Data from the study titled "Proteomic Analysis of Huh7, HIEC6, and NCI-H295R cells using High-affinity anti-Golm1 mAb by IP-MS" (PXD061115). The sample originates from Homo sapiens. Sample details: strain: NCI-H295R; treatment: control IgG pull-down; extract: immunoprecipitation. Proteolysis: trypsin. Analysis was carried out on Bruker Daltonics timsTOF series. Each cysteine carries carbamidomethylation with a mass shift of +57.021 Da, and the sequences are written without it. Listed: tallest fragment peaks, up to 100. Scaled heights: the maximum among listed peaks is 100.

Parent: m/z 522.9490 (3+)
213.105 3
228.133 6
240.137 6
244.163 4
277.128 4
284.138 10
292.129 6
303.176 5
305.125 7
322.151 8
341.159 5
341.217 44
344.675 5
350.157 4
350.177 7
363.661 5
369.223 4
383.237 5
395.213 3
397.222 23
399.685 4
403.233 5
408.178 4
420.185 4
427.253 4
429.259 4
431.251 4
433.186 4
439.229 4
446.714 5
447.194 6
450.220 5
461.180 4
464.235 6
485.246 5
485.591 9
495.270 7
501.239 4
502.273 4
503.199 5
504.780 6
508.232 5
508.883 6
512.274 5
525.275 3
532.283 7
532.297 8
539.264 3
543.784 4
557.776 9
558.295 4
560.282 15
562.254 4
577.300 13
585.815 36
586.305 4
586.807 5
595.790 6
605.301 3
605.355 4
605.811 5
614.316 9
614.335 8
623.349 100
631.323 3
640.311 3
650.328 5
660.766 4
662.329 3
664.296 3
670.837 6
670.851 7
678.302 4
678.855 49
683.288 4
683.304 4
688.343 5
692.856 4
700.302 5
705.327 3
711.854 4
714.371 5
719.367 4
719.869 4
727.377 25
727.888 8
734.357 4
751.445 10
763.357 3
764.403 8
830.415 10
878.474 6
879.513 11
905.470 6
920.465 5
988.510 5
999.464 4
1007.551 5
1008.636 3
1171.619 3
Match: [Delta:H(2)C(2)]-LSWFQQKPGQPPK
Match confidence: 80%
Explained peaks: 244.163 y2 | 341.217 y3 | 623.349 y6 | 751.445 y7 | 879.513 y8 | 1007.551 y9 | 670.851 y11++ | 714.371 y12++ | 560.282 b4 | 688.343 b5 | 395.213 b3-H2O | 464.235 b7-NH3++ | 512.274 b8-H2O++ | 605.301 b10-NH3++ | 532.283 internal FQQK